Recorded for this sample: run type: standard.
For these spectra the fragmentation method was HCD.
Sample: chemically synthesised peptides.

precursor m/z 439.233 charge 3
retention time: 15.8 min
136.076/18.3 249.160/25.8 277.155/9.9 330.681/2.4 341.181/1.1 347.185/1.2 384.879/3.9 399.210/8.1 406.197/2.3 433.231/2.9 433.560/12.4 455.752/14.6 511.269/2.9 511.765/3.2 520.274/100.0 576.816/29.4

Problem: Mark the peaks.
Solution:
imm. Y 136.076
a2 249.160
b2 277.155
y5^2 330.681
y8^3 347.185
y9^3 384.879
y6^2 399.210
b3 406.197
precursor-H2O^3 433.231
precursor-NH3^3 433.560
y7^2 455.752
y8-H2O^2 511.269
y8-NH3^2 511.765
y8^2 520.274
y9^2 576.816

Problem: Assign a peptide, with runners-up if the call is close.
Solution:
- YLELHRSQNR, 0.99